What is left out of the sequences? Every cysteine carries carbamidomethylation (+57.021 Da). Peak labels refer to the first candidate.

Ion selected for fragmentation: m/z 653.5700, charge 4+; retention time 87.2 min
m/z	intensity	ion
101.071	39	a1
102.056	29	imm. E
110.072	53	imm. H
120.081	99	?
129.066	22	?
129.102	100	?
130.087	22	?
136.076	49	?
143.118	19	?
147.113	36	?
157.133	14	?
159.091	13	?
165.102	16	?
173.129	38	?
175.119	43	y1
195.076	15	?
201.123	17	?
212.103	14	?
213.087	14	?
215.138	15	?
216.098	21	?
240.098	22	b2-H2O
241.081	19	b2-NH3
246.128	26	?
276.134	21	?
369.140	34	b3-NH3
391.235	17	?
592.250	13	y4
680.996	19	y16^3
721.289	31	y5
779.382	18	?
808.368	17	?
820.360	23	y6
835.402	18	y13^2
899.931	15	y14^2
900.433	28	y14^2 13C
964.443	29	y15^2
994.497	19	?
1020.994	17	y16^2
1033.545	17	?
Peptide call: QEQALLEEIERHGEKVEECQR as its M+1 isotope (0.90)
PTMs: only the fixed ones
Chemical formula: C107H176N34O40S
Share of listed intensity explained: 40%
Bonds covered: 8 of 20
Species: Homo sapiens
Observed mass: 2610.251 Da (M+1 peak)

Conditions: Taxonomy: Homo sapiens. Sample details: material: peripheral blood mononuclear cells; treatment: untreated control; extract: nuclear proteins; method: Q Exactive LC-MS/MS. The peptides result from digestion with trypsin. Fragmentation | HCD.